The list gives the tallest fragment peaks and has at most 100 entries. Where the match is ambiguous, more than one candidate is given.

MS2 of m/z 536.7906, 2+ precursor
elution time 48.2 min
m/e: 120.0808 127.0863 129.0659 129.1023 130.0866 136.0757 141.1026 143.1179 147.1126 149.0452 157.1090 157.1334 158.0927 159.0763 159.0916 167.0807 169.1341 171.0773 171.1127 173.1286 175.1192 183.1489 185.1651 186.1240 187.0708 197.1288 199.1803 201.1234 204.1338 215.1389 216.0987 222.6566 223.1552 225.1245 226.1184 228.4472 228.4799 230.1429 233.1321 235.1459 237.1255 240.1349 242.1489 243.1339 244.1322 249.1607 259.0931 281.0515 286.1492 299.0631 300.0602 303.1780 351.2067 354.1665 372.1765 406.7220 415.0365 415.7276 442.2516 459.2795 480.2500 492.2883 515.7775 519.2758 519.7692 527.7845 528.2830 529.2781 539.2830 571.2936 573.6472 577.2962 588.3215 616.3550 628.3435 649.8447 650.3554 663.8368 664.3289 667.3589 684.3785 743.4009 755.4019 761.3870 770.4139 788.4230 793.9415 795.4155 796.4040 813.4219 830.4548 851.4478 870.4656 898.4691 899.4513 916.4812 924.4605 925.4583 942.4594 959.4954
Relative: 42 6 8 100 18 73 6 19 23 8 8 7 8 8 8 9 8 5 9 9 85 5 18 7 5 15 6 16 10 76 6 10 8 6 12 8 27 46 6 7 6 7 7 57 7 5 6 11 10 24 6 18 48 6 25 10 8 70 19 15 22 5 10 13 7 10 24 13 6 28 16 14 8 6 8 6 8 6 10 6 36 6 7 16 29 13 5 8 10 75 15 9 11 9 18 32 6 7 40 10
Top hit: ELEEIRQR
Reliability: tentative
Also possible: IEEELRQR [doubtful]; EIEELRQR [doubtful]
Peaks accounted for (best match): 175.1192: y1 +R; 303.1780: y2 +Q; 459.2795: y3 +R; 351.2067: y5++ +EI; 830.4548: y6 +E; 415.7276: y6++; 243.1339: b2 +EL; 372.1765: b3 +E; 770.4139: b6 +EIR; 898.4691: b7 +Q; 157.1090: y1-H2O; 158.0927: y1-NH3; 286.1492: y2-NH3; 442.2516: y3-NH3; 684.3785: y5-NH3; 813.4219: y6-NH3; 406.7220: y6-H2O++; 225.1245: b2-H2O; 354.1665: b3-H2O; 215.1389: a2; 870.4656: a7; 527.7845: parent-H2O++; 528.2830: parent-NH3++

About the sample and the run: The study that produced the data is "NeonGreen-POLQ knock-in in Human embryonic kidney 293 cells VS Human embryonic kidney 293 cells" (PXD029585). The sample was sourced from Homo sapiens. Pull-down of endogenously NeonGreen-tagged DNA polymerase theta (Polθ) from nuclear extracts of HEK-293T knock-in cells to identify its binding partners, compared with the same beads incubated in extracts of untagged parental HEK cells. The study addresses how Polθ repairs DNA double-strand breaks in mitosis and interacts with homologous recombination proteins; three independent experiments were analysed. Sample details: strain: HEK-293T; material: nuclear extract; extract: mNeonGreen-Trap immunoprecipitation. Protease for the digest: trypsin. Run on Orbitrap Exploris 480, fragmented with HCD.